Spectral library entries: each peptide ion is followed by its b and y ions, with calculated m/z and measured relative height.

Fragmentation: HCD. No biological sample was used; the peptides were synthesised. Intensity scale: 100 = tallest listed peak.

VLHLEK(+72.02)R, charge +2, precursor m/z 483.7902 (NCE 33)
175.119|11 [y1+]
213.160|7 [b2+]
350.219|19 [b3+]
375.235|18 [y2+]
377.714|100 [y5++]
434.256|16 [y6++]
504.278|26 [y3+]
617.362|64 [y4+]
754.421|38 [y5+]
867.505|4 [y6+]

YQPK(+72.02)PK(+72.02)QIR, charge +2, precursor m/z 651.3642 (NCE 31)
175.119|9 [y1+]
288.203|2 [y2+]
292.129|25 [b2+]
357.219|5 [y5++]
389.182|1 [b3+]
416.262|1 [y3+]
457.277|2 [y6++]
505.803|58 [y7++]
589.298|1 [b4+]
616.378|1 [y4+]
713.430|44 [y5+]
886.467|1 [b6+]
913.547|7 [y6+]
1010.599|100 [y7+]

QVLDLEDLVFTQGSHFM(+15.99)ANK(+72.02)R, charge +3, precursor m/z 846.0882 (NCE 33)
175.119|45 [y1+]
228.134|77 [b2+]
341.218|24 [b3+]
375.235|15 [y2+]
456.245|30 [b4+]
489.278|19 [y3+]
496.243|9 [y7++]
560.315|46 [y4+]
568.269|30 [y9++]
632.299|15 [y10++]
682.822|61 [y11++]
707.350|31 [y5+]
756.357|100 [y12++]
805.891|42 [y13++]
813.399|9 [b7+]
854.419|54 [y6+]
862.433|37 [y14++]
919.946|38 [y15++]
926.483|13 [b8+]
984.468|41 [y16++]
991.478|38 [y7+]
1041.010|37 [y17++]
1098.523|27 [y18++]
1135.531|80 [y9+]
1155.065|50 [y19++]
1263.590|48 [y10+]
1364.638|81 [y11+]
1511.706|79 [y12+]
1610.774|16 [y13+]

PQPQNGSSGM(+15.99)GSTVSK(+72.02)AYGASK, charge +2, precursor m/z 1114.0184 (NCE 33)
147.113|13 [y1+]
226.119|100 [b2+]
234.145|45 [y2+]
305.182|20 [y3+]
362.203|81 [y4+]
525.267|65 [y5+]
596.304|58 [y6+]
796.420|28 [y7+]
883.452|63 [y8+]
982.520|17 [y9+]
1170.600|19 [y11+]
1227.622|22 [y12+]
1662.764|19 [y17+]

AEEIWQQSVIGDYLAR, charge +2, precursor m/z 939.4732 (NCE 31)
175.119|80 [y1+]
201.087|52 [b2+]
330.130|67 [b3+]
629.293|4 [b5+]
694.352|63 [y6+]
807.436|34 [y7+]
839.433|62 [y14++]
885.410|55 [b7+]
906.504|11 [y8+]
993.536|100 [y9+]
1121.595|62 [y10+]
1249.654|54 [y11+]
1435.733|47 [y12+]

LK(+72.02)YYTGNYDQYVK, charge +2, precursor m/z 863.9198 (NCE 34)
147.113|22 [y1+]
246.181|14 [y2+]
314.207|100 [b2+]
409.245|24 [y3+]
477.271|27 [b3+]
537.303|18 [y4+]
652.330|14 [y5+]
815.393|11 [y6+]
929.436|6 [y7+]
986.458|33 [y8+]
1087.505|45 [y9+]
1250.569|35 [y10+]
1413.632|55 [y11+]

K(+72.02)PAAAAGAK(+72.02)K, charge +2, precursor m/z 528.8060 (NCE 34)
147.113|15 [y1+]
298.176|22 [b2+]
347.229|25 [y2+]
369.213|44 [b3+]
418.266|8 [y3+]
428.748|65 [y9++]
440.250|12 [b4+]
475.287|26 [y4+]
511.287|7 [b5+]
546.325|30 [y5+]
582.325|4 [b6+]
617.362|41 [y6+]
639.346|5 [b7+]
688.399|54 [y7+]
710.383|14 [b8+]
759.436|68 [y8+]
856.489|100 [y9+]
910.499|2 [b9+]

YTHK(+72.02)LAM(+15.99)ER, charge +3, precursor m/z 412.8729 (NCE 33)
175.119|100 [y1+]
304.162|63 [y2+]
402.177|42 [b3+]
451.197|74 [y3+]
522.234|86 [y4+]
537.274|27 [y8++]
602.293|35 [b4+]
635.318|47 [y5+]
715.377|13 [b5+]
835.434|52 [y6+]

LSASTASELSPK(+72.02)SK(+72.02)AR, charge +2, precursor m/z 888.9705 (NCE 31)
175.119|14 [y1+]
201.123|14 [b2+]
246.156|8 [y2+]
272.160|10 [b3+]
359.193|5 [b4+]
446.272|6 [y3+]
460.240|5 [b5+]
515.798|2 [y8++]
531.277|5 [b6+]
533.304|14 [y4+]
623.836|1 [y10++]
733.420|2 [y5+]
747.352|8 [b8+]
766.396|1 [b14++]
830.473|100 [y6+]
860.436|4 [b9+]
917.505|95 [y7+]
947.468|3 [b10+]
1030.589|39 [y8+]
1159.632|28 [y9+]
1246.664|46 [y10+]
1317.701|23 [y11+]
1418.749|18 [y12+]
1505.781|6 [y13+]
1576.818|2 [y14+]

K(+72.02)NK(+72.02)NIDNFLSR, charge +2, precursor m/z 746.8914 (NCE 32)
175.119|80 [y1+]
262.151|55 [y2+]
315.166|100 [b2+]
375.235|22 [y3+]
515.282|49 [b3+]
522.303|18 [y4+]
589.812|12 [y9++]
629.325|11 [b4+]
636.346|53 [y5+]
742.409|10 [b5+]
751.373|67 [y6+]
864.457|32 [y7+]
971.479|1 [b7+]
978.500|92 [y8+]
1178.616|59 [y9+]
1231.632|1 [b9+]
1292.659|27 [y10+]

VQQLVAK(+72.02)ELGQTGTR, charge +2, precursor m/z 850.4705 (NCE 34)
175.119|24 [y1+]
228.134|48 [b2+]
333.188|9 [y3+]
356.193|36 [b3+]
434.236|11 [y4+]
469.277|13 [b4+]
562.294|5 [y5+]
568.345|2 [b5+]
619.316|33 [y6+]
639.382|4 [b6+]
732.400|23 [y7+]
861.442|37 [y8+]
1061.559|39 [y9+]
1132.596|100 [y10+]
1231.664|62 [y11+]
1344.748|31 [y12+]
1472.807|19 [y13+]

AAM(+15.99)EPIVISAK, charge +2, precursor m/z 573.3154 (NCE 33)
143.081|11 [b2+]
147.113|13 [y1+]
218.150|7 [y2+]
290.117|19 [b3+]
305.182|23 [y3+]
364.239|10 [y7++]
418.266|21 [y4+]
419.159|6 [b4+]
502.278|4 [y9++]
516.212|4 [b5+]
517.334|17 [y5+]
537.797|1 [y10++]
629.296|1 [b6+]
630.419|6 [y6+]
727.471|100 [y7+]
728.365|2 [b7+]
856.514|30 [y8+]
1003.549|8 [y9+]
1074.586|1 [y10+]

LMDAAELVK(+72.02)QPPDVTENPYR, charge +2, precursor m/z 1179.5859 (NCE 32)
175.119|67 [y1+]
245.132|16 [b2+]
360.159|7 [b3+]
435.235|14 [y3+]
502.233|11 [b5+]
549.278|14 [y4+]
594.288|14 [y10++]
631.276|16 [b6+]
658.318|11 [y11++]
678.321|6 [y5+]
744.360|25 [b7+]
758.376|3 [y12++]
779.368|7 [y6+]
843.428|21 [b8+]
878.437|27 [y7+]
905.451|2 [b16++]
962.472|38 [b17++]
993.464|2 [y8+]
1092.530|1 [b19++]
1171.603|100 [b10+]
1187.569|79 [y10+]
1315.628|5 [y11+]
1480.735|2 [b13+]
1515.744|33 [y12+]
1614.812|9 [y13+]
1727.896|5 [y14+]
1923.937|14 [b17+]
1927.976|1 [y16+]

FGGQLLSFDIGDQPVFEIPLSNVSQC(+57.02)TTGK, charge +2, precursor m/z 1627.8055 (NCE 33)
390.177|24 [b4+]
503.261|24 [b5+]
566.260|31 [y5+]
694.319|20 [y6+]
781.351|42 [y7+]
994.462|20 [y9+]
1081.494|31 [y10+]
1291.631|100 [y12+]
1404.715|24 [y13+]